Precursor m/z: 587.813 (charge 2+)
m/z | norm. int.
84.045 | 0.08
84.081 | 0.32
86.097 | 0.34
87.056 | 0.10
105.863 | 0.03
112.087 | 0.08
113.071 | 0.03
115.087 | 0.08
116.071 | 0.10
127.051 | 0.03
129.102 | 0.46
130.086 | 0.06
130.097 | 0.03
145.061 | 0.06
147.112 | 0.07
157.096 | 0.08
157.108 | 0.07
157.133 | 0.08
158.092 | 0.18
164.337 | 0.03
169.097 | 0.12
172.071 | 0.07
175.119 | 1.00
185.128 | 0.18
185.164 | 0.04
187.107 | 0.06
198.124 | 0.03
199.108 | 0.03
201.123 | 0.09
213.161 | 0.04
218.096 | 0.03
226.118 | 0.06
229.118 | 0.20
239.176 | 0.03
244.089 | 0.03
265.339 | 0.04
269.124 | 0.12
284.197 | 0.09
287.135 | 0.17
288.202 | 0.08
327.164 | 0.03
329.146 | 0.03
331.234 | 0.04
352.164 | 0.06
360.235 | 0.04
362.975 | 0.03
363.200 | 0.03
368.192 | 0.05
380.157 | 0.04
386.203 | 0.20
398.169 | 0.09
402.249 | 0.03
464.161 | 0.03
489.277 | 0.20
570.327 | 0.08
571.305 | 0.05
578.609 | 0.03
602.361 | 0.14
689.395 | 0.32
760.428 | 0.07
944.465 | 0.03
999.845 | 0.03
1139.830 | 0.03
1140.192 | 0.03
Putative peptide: VGSGNASISNLR 99%
Mods: none
Molecular formula: C47H83N17O18
Explained intensity: 58%
Backbone bonds with an ion: 8 of 11
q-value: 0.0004
Protein: DUF4097 domain-containing protein (BG04_3119, A0A0B6AM01)
Location: 146-157
Ion assignments: y1 at 175.119, y2 at 288.202, y3 at 402.249, y4 at 489.277, y5 at 602.361, y6 at 689.395, y7 at 760.428, b2 at 157.096, y1-H2O at 157.108, y1-NH3 at 158.092, b3-H2O at 226.118, b5-NH3 at 398.169, a2 at 129.102, internal GS-H2O at 127.051, internal GS at 145.061, internal GN at 172.071, internal SI at 201.123, internal NASI at 386.203, immonium L/I at 86.097, immonium N at 87.056, immonium R-NH3 at 112.087

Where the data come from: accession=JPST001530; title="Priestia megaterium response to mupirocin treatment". Derived from Priestia megaterium NBRC 15308 = ATCC 14581. Conditions of this sample: strain: NBRC 15308 (ATCC 14581). The digestion used trypsin. The data come from Q Exactive.